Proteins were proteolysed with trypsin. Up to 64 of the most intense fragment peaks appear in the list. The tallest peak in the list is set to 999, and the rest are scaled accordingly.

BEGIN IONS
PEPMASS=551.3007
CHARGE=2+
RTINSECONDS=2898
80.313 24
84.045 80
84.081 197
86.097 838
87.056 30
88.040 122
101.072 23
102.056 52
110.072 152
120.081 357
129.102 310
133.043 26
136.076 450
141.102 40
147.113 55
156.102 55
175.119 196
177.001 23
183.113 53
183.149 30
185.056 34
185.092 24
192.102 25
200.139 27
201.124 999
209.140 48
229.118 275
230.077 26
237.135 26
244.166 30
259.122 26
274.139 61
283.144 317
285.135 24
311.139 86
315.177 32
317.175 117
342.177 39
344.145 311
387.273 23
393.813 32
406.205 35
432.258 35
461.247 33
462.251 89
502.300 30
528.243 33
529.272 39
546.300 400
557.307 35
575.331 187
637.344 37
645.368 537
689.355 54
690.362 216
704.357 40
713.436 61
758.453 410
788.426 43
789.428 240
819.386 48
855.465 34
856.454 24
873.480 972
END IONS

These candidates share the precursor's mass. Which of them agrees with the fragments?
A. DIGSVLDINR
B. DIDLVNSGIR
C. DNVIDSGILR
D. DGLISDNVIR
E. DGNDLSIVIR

DIDLVNSGIR, candidate B. Match counts for b and y ions: 3 for A, 8 for B, 2 for C, 2 for D and 2 for E.

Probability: 0.99
Fragment matches: 86.097: imm L/I; 87.056: imm N; 88.040: a1; 175.119: y1; 201.124: a2; 229.118: b2; 344.145: b3; 432.258: y4; 529.272: y5-NH3; 546.300: y5; 645.368: y6; 758.453: y7; 855.465: y8-H2O; 856.454: y8-NH3; 873.480: y8
Probably co-isolated: DNYTPLHVAIKEDSDDIVR/4 at m/z 550.78, with 230.077: b2; 387.273: y3; 502.300: y4; 704.357: y6; 819.386: y7